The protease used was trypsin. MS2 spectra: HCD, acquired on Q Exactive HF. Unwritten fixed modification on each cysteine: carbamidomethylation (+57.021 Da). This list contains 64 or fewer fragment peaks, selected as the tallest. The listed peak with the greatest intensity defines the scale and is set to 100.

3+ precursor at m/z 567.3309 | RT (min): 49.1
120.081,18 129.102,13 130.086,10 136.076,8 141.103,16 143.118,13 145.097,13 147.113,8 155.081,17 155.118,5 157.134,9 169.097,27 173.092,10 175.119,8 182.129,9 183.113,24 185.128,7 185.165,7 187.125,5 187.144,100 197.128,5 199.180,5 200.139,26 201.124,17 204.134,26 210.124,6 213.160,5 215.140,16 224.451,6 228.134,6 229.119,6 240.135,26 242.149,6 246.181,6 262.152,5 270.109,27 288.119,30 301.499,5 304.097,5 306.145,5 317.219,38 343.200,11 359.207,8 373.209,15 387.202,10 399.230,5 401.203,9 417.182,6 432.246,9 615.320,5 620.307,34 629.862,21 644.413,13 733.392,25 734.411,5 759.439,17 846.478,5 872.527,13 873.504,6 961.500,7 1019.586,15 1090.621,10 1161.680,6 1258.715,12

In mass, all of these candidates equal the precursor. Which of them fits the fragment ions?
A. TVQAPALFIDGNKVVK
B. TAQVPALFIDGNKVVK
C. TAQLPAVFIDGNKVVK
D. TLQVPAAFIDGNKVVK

D, that is, TLQVPAAFIDGNKVVK.

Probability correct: 0.99
Fragment ions:
mz,ion
187.144,a2
240.135,internal PAA
629.862,y12(2+)
120.081,imm(F)
759.439,y7
215.140,b2
1019.586,y9
644.413,y6
129.102,y1-18
872.527,y8
1258.715,y12
343.200,b3
130.086,y1-17
387.202,internal PAAF
1090.621,y10
147.113,y1
1161.680,y11
246.181,y2
734.411,y14-18(2+)
197.128,b2-18